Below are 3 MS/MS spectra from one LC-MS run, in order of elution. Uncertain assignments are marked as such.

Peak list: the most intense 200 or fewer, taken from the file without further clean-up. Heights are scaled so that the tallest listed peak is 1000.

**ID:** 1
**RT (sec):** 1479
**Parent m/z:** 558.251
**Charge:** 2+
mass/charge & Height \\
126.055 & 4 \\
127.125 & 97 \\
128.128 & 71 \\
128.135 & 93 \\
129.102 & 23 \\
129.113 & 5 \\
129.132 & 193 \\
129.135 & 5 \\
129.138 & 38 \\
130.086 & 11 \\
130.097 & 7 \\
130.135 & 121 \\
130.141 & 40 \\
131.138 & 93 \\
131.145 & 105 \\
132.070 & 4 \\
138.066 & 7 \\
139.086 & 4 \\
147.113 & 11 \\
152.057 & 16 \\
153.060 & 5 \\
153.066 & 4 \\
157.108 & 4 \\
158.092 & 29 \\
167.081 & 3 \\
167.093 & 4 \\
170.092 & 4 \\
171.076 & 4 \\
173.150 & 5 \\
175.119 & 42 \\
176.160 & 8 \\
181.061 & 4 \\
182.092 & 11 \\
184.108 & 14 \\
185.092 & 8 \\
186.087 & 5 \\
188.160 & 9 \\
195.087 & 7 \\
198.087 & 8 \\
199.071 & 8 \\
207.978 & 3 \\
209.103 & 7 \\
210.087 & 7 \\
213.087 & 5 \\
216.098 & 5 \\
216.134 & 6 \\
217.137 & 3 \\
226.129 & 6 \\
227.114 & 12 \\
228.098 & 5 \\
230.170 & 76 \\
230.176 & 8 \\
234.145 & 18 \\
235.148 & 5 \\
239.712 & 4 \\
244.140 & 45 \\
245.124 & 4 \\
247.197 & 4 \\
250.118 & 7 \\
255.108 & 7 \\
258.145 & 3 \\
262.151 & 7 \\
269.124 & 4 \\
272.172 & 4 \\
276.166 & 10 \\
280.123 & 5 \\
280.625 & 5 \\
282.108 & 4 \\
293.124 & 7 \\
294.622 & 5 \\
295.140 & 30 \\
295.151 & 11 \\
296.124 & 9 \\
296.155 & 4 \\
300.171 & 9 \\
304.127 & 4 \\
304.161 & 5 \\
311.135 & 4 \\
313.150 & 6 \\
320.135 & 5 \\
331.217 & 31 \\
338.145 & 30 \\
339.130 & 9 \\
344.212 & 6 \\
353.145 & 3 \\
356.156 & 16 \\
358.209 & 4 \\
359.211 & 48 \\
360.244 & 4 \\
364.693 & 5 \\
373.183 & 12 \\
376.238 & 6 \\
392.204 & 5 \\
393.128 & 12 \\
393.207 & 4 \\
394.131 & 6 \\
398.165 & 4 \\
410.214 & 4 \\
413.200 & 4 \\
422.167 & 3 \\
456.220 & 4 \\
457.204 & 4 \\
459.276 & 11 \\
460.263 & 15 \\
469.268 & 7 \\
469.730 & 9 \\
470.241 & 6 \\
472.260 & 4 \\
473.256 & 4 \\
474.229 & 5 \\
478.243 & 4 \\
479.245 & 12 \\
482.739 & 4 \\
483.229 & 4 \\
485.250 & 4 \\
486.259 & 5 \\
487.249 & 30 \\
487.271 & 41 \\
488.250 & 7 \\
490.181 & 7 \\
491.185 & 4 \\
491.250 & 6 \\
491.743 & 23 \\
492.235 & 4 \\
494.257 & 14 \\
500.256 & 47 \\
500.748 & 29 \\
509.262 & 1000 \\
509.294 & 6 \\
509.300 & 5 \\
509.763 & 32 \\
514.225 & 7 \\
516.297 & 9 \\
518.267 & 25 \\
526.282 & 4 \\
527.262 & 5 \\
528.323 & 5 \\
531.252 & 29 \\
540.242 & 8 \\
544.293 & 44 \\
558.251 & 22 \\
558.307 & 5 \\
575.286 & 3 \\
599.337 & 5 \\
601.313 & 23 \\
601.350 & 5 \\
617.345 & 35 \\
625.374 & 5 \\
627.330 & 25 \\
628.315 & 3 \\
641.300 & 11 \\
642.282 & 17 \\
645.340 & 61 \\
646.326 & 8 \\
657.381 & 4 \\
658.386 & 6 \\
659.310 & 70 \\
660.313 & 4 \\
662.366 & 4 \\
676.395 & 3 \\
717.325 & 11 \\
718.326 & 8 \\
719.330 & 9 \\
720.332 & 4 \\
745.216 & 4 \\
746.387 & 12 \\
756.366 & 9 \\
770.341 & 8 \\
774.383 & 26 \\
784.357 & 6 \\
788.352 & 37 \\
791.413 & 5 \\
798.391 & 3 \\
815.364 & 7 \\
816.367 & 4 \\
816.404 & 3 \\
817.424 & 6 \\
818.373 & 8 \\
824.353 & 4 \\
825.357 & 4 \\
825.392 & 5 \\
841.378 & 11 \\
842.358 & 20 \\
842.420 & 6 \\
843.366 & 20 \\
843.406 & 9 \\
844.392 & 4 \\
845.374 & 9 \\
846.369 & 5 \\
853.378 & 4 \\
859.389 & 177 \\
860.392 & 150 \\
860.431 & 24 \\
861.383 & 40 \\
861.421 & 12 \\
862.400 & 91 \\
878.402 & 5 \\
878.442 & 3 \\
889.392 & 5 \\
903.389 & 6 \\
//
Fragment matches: 175.119: y1 +R | 359.211: b1 +[TMT6plex]-E | 487.271: b2 +Q | 544.293: b3 +G | 645.340: b4 +T | 774.383: b5 +E | 157.108: y1-H2O | 158.092: y1-NH3 | 244.140: y2-H3PO4 | 373.183: y3-H3PO4 | 474.229: y4-H3PO4 | 531.252: y5-H3PO4 | 659.310: y6-H3PO4 | 470.241: b2-NH3 | 526.282: b3-H2O | 527.262: b3-NH3 | 627.330: b4-H2O | 628.315: b4-NH3 | 756.366: b5-H2O | 843.406: b6-H3PO4 | 331.217: a1 | 459.276: a2 | 516.297: a3 | 617.345: a4 | 746.387: a5 | 509.262: precursor-H3PO4++ | 558.251: precursor++ | 186.087: internal QG | 129.113: imm. R | 230.170: cleaved tag | 127.125: reporter | 128.128: reporter | 128.135: reporter | 129.132: reporter | 129.135: reporter | 129.138: reporter | 130.135: reporter | 130.141: reporter | 131.138: reporter | 131.145: reporter | 509.763: precursor-H3PO4++ isotope | 660.313: y6-H3PO4 isotope
Putative peptide: [TMT6plex]-EQGTES[Phospho]R [90%]
Molecular formula: C38[13C]4H72N12[15N]O20P
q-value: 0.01

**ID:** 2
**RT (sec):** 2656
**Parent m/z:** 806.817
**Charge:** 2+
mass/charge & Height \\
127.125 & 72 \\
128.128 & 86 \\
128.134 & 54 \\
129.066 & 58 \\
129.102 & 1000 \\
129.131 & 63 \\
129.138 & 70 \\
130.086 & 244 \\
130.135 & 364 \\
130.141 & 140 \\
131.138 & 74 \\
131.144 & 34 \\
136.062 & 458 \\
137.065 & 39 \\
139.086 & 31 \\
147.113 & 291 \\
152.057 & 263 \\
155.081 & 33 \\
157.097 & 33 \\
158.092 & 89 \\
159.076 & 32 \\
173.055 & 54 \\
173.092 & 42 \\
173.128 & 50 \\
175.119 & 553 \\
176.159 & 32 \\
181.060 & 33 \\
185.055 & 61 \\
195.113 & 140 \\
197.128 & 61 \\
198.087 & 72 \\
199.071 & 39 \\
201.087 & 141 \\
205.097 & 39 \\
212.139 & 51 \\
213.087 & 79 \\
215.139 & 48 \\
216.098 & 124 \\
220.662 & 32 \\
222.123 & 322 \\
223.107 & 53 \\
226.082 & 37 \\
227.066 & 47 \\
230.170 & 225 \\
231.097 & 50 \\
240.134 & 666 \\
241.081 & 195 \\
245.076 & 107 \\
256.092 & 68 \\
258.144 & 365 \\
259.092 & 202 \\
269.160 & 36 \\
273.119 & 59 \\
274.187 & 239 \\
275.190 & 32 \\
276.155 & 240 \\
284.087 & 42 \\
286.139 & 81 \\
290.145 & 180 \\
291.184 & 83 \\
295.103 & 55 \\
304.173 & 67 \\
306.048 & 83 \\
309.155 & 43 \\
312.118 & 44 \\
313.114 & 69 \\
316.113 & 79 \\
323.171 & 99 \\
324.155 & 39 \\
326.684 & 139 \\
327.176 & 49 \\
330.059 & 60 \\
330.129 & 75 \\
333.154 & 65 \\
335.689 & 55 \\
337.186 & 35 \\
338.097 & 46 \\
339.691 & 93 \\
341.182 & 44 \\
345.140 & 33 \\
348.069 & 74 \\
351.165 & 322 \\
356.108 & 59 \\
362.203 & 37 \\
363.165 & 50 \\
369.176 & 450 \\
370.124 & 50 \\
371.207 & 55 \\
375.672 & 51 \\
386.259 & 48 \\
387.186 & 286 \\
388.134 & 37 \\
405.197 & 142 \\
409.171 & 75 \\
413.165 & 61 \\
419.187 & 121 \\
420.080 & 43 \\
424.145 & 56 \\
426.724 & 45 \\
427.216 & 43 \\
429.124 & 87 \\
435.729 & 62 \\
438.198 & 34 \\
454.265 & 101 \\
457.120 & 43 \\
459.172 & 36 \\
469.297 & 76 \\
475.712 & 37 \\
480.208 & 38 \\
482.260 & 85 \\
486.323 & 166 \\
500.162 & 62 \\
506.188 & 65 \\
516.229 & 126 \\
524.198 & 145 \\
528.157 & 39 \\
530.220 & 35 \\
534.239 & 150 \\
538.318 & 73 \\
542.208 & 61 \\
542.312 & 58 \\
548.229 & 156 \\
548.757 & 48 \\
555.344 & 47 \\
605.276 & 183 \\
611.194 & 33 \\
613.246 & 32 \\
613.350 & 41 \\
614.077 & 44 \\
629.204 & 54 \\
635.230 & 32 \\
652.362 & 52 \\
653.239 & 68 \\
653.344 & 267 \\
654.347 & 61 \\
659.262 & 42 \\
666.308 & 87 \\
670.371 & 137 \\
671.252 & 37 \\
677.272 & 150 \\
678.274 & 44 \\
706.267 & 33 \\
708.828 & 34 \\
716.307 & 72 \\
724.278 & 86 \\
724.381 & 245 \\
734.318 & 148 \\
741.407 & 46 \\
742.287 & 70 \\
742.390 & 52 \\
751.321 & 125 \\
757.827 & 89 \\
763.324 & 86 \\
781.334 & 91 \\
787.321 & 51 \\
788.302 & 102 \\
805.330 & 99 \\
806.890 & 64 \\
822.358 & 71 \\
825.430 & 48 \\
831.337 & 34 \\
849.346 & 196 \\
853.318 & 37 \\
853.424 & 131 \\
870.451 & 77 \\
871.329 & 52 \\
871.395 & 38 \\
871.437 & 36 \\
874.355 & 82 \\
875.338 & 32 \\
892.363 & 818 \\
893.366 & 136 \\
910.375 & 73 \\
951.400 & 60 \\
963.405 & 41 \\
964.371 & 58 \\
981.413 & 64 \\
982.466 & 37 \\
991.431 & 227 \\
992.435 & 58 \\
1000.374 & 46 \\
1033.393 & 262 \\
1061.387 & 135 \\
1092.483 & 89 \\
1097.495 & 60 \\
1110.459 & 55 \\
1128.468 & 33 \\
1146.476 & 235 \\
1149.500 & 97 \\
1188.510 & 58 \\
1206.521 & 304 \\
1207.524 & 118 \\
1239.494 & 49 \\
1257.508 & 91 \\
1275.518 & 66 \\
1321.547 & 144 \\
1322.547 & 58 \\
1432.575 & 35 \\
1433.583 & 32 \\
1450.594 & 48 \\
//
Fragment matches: none made
Putative peptide: no confident match

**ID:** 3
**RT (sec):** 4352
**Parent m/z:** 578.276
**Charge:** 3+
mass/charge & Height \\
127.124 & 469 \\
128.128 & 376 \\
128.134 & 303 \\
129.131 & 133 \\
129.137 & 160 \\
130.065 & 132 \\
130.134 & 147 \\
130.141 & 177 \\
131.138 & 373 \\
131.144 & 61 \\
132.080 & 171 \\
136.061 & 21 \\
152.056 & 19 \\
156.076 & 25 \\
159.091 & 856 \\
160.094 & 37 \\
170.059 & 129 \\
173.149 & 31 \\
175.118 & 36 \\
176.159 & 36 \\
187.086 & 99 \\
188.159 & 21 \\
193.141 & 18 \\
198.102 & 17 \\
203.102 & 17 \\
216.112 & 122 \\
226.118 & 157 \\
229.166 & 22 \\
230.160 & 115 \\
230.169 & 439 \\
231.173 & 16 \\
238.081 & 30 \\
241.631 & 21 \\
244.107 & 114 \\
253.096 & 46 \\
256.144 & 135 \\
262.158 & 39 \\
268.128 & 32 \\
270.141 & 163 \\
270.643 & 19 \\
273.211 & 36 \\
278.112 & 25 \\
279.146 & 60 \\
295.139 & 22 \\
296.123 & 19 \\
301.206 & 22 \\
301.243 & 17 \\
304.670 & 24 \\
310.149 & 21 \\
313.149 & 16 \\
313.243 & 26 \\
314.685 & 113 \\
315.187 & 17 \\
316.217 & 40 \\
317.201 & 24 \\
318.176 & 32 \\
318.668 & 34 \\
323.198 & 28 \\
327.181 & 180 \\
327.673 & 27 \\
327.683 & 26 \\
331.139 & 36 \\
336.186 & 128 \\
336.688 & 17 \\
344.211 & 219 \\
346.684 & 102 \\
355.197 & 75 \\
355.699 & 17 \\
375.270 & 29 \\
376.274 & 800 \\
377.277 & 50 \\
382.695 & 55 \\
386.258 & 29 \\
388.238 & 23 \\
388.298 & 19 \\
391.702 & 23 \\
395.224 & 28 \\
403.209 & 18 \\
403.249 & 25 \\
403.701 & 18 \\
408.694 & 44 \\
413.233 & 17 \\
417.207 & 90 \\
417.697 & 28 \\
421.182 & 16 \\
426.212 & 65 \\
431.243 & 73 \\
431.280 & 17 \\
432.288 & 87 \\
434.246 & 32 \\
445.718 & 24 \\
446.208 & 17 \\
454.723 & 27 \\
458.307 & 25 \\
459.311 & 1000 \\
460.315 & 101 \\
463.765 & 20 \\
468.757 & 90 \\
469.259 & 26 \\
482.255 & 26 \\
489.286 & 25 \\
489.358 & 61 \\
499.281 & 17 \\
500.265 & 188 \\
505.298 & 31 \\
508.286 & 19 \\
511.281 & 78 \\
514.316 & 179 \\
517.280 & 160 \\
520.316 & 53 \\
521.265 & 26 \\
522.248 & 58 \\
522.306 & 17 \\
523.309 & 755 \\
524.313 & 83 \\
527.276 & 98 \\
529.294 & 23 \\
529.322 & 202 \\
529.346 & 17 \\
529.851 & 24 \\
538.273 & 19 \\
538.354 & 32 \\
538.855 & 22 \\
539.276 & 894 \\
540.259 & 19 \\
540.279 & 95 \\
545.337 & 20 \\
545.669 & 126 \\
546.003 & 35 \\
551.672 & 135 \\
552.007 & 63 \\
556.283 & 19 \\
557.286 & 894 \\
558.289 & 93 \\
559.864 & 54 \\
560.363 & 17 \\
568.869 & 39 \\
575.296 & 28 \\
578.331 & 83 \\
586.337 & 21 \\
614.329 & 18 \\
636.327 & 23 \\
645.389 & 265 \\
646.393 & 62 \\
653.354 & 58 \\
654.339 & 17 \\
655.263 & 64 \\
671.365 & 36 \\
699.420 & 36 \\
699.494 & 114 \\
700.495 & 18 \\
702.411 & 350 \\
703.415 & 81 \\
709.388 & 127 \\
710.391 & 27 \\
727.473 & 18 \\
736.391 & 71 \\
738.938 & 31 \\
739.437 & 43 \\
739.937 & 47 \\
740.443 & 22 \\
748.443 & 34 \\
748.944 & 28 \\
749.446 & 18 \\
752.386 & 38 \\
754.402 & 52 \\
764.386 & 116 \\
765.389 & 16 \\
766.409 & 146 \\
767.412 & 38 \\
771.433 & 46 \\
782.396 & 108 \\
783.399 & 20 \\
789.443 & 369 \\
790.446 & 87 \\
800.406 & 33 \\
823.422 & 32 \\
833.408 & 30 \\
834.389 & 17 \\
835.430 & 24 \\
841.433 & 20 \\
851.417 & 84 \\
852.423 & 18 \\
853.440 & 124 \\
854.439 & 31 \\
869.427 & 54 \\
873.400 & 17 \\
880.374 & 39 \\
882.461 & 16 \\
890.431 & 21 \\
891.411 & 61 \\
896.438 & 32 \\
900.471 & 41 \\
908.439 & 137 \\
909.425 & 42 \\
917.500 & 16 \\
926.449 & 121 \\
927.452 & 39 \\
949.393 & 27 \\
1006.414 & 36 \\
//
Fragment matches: 376.274: y1 +K[TMT6plex] | 523.309: y2 +M[Oxidation] | 262.158: y2++ | 709.388: y3 +W | 355.197: y3++ | 766.409: y4 +G | 853.440: y5 +S | 344.211: b1 +[TMT6plex]-N | 431.243: b2 +S | 655.263: b4 +S[Phospho]G | 880.374: b6 +PQ | 459.311: y2-CH4SO | 505.298: y2-H2O | 230.160: y2-CH4SO++ | 645.389: y3-CH4SO | 323.198: y3-CH4SO++ | 346.684: y3-NH3++ | 702.411: y4-CH4SO | 789.443: y5-CH4SO | 835.430: y5-H2O | 917.500: y6-CH4SO | 413.233: b2-H2O | 500.265: b3-H3PO4 | 557.286: b4-H3PO4 | 654.339: b5-H3PO4 | 782.396: b6-H3PO4 | 869.427: b7-H3PO4 | 949.393: b7-H2O | 926.449: b8-H3PO4 | 1006.414: b8-H2O | 316.217: a1 | 403.249: a2 | 295.139: internal PQS-H2O | 313.149: internal PQS | 331.139: internal SGW | 159.091: imm. W | 230.169: cleaved tag | 127.124: reporter | 128.128: reporter | 128.134: reporter | 129.131: reporter | 129.137: reporter | 130.134: reporter | 130.141: reporter | 131.138: reporter | 131.144: reporter | 160.094: imm. W isotope | 231.173: cleaved tag isotope | 355.699: y3++ isotope | 377.277: y1 isotope | 460.315: y2-CH4SO isotope | 524.313: y2 isotope | 558.289: b4-H3PO4 isotope | 646.393: y3-CH4SO isotope | 703.415: y4-CH4SO isotope | 710.391: y3 isotope | 767.412: y4 isotope | 783.399: b6-H3PO4 isotope | 790.446: y5-CH4SO isotope | 854.439: y5 isotope | 927.452: b8-H3PO4 isotope
Putative peptide: [TMT6plex]-NSS[Phospho]GPQSGWM[Oxidation]K[TMT6plex] [98%]
Molecular formula: C65[13C]8H116N17[15N]2O25PS
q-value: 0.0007

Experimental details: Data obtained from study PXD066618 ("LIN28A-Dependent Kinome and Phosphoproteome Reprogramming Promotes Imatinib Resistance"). Species sampled: Homo sapiens. Recorded for this sample: material: cells; medium: IMDM with GlutaMAX and 10% fetal bovine serum; extract: pSer/pThr phosphopeptides (Ti4+-IMAC). Proteolysis: trypsin. Peptides were fragmented with HCD and the spectra were recorded on Q Exactive Plus.